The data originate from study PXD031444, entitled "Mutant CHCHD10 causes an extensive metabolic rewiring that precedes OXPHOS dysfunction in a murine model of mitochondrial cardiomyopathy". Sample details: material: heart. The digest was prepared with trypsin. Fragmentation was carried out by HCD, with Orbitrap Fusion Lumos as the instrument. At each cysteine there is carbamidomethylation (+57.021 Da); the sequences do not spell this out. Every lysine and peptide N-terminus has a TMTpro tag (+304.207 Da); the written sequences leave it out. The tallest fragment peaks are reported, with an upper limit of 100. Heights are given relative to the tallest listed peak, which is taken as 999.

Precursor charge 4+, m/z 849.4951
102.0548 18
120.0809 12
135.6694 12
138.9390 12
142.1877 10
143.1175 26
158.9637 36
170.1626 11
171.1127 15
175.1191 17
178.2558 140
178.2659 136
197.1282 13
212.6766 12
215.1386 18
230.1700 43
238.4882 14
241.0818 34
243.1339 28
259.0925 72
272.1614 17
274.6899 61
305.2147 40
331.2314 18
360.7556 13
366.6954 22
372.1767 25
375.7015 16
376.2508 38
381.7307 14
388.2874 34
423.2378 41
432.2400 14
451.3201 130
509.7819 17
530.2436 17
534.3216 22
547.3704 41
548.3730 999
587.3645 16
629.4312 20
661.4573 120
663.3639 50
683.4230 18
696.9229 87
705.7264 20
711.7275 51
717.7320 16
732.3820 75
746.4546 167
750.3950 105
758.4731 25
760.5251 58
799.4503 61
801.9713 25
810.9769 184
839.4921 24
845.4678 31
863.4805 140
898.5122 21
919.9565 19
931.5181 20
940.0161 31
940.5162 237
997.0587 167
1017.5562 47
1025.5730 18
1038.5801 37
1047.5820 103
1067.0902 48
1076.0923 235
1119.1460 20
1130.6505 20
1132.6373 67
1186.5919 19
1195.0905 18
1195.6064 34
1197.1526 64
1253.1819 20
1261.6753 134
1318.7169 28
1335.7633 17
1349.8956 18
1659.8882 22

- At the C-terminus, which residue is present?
  Residue: lysine (K).

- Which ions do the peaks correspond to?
  102.05  Imm-E
143.12  GI-CO internal
171.11  GI internal
197.13  IT-H2O internal
215.14  IT internal
241.08  EE-H2O internal
243.13  IE internal
259.09  EE internal
272.16  ITG internal
274.69  y2++
305.21  cleaved tag
331.23  y3++
372.18  IEE internal
376.25  b1
451.32  y1
534.32  b3
548.37  y2
629.43  PKV internal
661.46  y3
663.36  b4
696.92  b8++
732.38  b5-H2O
746.45  b9++
750.40  b5
758.47  y11++
760.53  y4
801.97  b10-H2O++
810.98  b10++
839.49  b11++
845.47  b6-H2O
863.48  b6
931.52  b13-H2O++
940.52  b13++
997.06  b14++
1038.58  b15-H2O++
1047.58  b15++
1067.09  b16-H2O++
1076.09  b16++
1132.64  b17++
1197.15  b18++
1261.68  b19++

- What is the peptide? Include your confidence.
  AGTESLPKVEGSDITGIEEIVIPK
Chance of being right: 0.99

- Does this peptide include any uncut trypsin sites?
  Cleavage was missed after K8, for a total of 1.

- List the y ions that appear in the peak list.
  y1, y2, y3, y4 and y11.